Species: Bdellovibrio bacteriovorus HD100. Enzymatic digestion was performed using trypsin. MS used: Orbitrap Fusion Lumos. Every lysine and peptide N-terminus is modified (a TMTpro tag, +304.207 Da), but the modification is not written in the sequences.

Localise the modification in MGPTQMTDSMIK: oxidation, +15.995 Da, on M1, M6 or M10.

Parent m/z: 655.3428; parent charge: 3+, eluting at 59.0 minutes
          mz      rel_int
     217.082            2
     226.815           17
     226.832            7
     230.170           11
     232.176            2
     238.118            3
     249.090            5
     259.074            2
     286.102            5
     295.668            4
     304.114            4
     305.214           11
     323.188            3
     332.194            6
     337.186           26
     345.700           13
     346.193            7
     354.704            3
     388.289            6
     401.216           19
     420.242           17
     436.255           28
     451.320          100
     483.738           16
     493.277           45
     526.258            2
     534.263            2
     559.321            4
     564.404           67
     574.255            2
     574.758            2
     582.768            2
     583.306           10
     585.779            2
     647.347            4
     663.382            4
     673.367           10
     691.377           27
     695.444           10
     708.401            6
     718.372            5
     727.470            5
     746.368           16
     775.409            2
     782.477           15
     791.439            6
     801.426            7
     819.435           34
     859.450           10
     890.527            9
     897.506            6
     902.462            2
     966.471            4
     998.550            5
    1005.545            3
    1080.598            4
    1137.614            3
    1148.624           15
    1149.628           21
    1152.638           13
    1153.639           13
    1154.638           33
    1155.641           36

y3 at 695.444, y4 at 782.477 and y5 at 897.506 can be matched with the modification on M6, but not with it on M10. It is M6, and not M1, that fits b1 at 436.255, b2 at 493.277 and b5 at 819.435. The modified site is M6, giving MGPTQM[Oxidation]TDSMIK.

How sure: 0.99
Peak labels:
217.082	internal TD
249.090	internal M[Oxidation]T
286.102	internal TDS-18
304.114	internal TDS
305.214	whole tag
436.255	b1
451.320	y1
493.277	b2
564.404	y2
663.382	a4
673.367	b4-18
691.377	b4
695.444	y3
782.477	y4
791.439	a5
801.426	b5-18
819.435	b5
897.506	y5
966.471	b6
998.550	y6